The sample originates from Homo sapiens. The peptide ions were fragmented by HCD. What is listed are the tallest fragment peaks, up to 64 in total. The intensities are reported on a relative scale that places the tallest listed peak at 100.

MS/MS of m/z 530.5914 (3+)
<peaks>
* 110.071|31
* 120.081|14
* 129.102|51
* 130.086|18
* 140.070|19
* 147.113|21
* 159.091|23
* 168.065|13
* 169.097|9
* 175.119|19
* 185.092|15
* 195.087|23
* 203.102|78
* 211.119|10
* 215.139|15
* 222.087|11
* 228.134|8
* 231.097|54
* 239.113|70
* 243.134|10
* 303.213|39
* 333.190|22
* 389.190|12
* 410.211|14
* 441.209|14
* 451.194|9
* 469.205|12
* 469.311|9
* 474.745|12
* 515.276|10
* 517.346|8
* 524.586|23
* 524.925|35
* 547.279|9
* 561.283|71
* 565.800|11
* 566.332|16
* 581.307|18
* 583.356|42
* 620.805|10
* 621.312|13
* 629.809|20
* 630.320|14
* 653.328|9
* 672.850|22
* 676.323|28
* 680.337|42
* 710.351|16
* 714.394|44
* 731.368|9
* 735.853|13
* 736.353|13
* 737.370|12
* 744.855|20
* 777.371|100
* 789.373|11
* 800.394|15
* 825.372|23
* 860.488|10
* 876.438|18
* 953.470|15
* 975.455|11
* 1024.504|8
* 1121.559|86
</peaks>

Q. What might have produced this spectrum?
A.
- TETHPAKDETFWK: very high, 99%

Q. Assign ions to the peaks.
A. Imm-H = 110.071 | Imm-F = 120.081 | y1-18 = 129.102 | y1-17 = 130.086 | y1 = 147.113 | Imm-W = 159.091 | PA internal = 169.097 | a2 = 203.102 | TH-28 internal = 211.119 | b2 = 231.097 | TH internal = 239.113 | y2 = 333.190 | a4 = 441.209 | b4-18 = 451.194 | b4 = 469.205 | parent-18^3 = 524.586 | parent-18^3 M+1 = 524.925 | y9^2 = 561.283 | y4 = 581.307 | y10-18^2 = 620.805 | y10-18^2 M+1 = 621.312 | y10^2 = 629.809 | y11^2 = 680.337 | y5 = 710.351 | y12-18^2 = 735.853 | y12-17^2 = 736.353 | y12^2 = 744.855 | y6 = 825.372 | y7 = 953.470 | y8 = 1024.504 | y9 = 1121.559

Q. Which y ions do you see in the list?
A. y1, y2, y4, y5, y6, y7, y8, y9, y10, y11 and y12.